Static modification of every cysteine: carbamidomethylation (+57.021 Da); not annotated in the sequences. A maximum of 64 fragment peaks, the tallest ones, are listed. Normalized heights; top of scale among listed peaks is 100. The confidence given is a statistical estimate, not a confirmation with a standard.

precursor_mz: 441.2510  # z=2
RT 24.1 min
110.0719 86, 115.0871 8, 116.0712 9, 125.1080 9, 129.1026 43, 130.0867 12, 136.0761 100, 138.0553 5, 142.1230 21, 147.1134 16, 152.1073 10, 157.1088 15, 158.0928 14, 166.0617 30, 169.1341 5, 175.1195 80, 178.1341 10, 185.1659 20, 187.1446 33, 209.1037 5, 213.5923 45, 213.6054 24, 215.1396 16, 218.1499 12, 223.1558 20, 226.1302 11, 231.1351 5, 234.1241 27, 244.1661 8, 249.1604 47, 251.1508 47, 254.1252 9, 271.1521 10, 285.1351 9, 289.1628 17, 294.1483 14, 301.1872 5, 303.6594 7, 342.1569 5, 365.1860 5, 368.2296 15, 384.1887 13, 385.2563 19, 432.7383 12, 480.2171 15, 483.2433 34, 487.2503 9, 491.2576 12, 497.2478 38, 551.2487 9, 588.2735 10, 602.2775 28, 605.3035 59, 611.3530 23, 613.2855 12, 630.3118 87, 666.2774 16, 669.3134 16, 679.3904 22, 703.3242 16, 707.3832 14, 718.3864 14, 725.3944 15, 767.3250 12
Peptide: RNPEPLR (confidence 95%)
Elemental formula: C37H64N14O11 | Backbone bonds with an ion: 4 of 6 | Precursor neutral mass: 880.487 Da
Assignments:
157.1088,y1-18
158.0928,y1-17
175.1195,y1
254.1252,b2-17
271.1521,b2
368.2296,y3-17
385.2563,y3
432.7383,p-17^2+
480.2171,b4-17
497.2478,b4
611.3530,y5
679.3904,a6
707.3832,b6
725.3944,y6

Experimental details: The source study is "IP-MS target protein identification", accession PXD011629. Sample details: material: SDS-PAGE gel band of immunoprecipitate; treatment: immunoprecipitation with monoclonal antibody; extract: antibody pull-down, in-gel digest. Protease used: trypsin. The data were collected using HCD fragmentation.